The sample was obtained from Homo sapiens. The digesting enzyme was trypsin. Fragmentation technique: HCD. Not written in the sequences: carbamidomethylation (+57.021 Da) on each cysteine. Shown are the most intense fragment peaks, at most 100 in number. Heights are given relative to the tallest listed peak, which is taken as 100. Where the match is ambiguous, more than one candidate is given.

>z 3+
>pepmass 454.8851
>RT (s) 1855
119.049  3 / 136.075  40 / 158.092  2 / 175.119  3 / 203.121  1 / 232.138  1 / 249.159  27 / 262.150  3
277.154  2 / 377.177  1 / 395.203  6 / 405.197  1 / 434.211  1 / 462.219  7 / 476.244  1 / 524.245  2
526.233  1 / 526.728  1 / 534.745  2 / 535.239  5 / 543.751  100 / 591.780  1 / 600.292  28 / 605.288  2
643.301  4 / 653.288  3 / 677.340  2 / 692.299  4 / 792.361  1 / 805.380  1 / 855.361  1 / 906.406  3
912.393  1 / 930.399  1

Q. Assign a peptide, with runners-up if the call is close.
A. YIYNREEYGR
Probability: 99%

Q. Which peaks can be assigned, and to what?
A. y1 +R 175.119, y2 +G 232.138, y3 +Y 395.203, y4 +E 524.245, y5 +E 653.288, y6(2+) +R 405.197, y7(2+) +N 462.219, y8(2+) +Y 543.751, y9(2+) +I 600.292, b2 +YI 277.154, y1-17 158.092, y6-17 792.361, y7-17 906.406, y8-18(2+) 534.745, y8-17(2+) 535.239, y9-17(2+) 591.780, a2 249.159, int(YNR) 434.211, immonium Y 136.075

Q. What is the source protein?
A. HLA class II histocompatibility antigen, DQ beta 2 chain (HLA-DQB2, P05538), residues 62 to 71.

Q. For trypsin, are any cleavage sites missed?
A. Yes: after R5 (1 in all).

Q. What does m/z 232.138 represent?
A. Identity of m/z 232.138: y2 - the last 2 residues (GR), charge 1+.